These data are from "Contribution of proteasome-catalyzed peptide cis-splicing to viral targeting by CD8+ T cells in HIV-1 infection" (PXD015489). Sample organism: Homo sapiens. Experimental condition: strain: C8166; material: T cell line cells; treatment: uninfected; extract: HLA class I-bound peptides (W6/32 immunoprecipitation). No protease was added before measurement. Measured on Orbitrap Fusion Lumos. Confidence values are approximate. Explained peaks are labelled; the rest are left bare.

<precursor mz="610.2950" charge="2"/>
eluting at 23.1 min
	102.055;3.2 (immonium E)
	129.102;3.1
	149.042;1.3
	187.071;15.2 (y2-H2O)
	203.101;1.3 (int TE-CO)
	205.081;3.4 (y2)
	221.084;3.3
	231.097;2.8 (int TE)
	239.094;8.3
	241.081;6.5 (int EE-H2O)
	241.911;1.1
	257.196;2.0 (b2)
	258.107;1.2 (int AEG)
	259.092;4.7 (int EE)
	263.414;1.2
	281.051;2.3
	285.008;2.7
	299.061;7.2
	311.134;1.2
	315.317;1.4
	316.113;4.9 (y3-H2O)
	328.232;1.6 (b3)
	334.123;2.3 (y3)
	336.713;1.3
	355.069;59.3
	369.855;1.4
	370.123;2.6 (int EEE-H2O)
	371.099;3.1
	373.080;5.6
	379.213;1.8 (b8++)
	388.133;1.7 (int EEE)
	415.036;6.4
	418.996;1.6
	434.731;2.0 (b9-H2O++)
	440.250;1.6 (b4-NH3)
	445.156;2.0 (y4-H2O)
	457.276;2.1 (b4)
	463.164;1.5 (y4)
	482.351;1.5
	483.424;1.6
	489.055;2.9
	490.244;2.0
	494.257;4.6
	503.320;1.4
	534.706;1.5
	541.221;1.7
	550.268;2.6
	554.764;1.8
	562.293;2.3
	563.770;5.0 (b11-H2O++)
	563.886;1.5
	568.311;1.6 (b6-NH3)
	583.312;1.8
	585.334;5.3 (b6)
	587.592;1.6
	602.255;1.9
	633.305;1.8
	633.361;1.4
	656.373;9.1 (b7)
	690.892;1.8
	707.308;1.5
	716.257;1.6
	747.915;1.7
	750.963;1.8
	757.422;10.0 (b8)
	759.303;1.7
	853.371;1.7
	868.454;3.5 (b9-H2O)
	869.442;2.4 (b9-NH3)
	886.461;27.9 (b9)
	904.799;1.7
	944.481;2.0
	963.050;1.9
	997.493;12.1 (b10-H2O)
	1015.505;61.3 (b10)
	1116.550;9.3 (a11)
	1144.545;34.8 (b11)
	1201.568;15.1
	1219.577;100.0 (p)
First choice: KKAEGAATEEEG
Certainty: confident
Mods: none; Error: +2.2 ppm; Bond coverage: 9 of 11; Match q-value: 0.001; Source protein: Brain acid soluble protein 1 (BASP1, P80723); Residues whose order the peaks leave open: G5-A6